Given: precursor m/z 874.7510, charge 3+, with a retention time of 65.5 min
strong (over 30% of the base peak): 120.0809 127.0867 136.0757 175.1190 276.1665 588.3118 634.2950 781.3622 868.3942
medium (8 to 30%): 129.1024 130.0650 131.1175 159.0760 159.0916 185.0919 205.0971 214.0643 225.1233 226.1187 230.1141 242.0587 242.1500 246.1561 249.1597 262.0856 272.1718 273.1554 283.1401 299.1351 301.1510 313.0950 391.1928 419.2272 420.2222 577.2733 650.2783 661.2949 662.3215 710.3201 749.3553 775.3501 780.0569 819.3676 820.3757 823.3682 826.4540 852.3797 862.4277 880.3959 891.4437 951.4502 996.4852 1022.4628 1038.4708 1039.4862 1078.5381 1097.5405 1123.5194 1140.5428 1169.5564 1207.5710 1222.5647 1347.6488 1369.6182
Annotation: {"175.12": "y1 +R", "276.17": "y2 +T", "391.19": "y3 +D", "577.27": "y4 +W", "634.30": "y5 +G", "781.36": "y6 +F", "868.39": "y7 +S", "1039.49": "y8 +K[+43.0058]", "1140.54": "y9 +T", "242.15": "b2 +LQ", "852.38": "b7", "951.45": "b8 +V", "1369.62": "b12", "1022.46": "y8-NH3", "1123.52": "y9-NH3", "225.12": "b2-NH3", "1222.56": "b11-H2O", "205.10": "internal FG", "230.11": "internal QT", "273.16": "internal TK[+43.0058]", "120.08": "Imm-F", "159.09": "Imm-W"}
Candidates:
  LQTQDHEVSTTELTK[+43.0058]SFGWDTR (90%)
Formula: C112H172N32O41 | Monoisotopic mass: 2621.2358 Da | Precursor error: -1.8 ppm | Bonds covered: 13 of 21 | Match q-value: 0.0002 | From protein: ubiquitinyl hydrolase 1 (PTSG_03791, F2U5E4) | Residues: 276-297 | Taxon: Salpingoeca rosetta | Measured neutral mass: 2621.231 Da | Residues the ladder does not order: L1-Q2, T3-E7, S9-E12

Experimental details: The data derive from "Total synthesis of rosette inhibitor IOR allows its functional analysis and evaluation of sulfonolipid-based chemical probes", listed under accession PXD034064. Digest: trypsin.